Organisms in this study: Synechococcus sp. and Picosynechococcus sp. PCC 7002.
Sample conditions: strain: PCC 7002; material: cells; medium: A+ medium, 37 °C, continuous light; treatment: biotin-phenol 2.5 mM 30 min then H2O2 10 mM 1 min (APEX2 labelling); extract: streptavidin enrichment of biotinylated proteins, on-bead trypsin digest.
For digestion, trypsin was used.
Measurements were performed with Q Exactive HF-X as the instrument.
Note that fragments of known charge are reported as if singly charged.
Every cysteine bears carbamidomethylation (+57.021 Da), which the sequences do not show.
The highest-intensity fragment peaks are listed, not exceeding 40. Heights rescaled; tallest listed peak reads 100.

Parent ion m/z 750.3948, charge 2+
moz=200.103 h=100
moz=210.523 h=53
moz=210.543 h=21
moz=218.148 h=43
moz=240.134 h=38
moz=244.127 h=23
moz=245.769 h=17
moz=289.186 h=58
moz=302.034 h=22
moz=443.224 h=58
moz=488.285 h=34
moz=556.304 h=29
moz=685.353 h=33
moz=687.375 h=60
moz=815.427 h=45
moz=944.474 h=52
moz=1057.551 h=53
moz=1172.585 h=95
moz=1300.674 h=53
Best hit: AQKDLEQAQAQAAK
Match probability: 99%
Competing matches: n/a
Formula: C62H106N20O23; Error: +0.7 ppm; Cleavages seen: 9 of 13; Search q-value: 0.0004; Protein: ATP synthase subunit b 1 (atpF1, B1XHZ0); Protein positions: 76-89; Measured neutral mass: 1498.775 Da; Residues whose order the peaks leave open: A1-Q2, A8-Q9, A10-Q11, A13-K14
Identified fragments: b_2 at 200.103; y_11 at 1172.585; y_7 at 687.375; b_4 at 443.224; y_3 at 289.186; y_10 at 1057.551; y_12 at 1300.674; y_9 at 944.474; y_8 at 815.427; y_2 at 218.148; y_5 at 488.285; b_6 at 685.353; b_5 at 556.304; int. KD at 244.127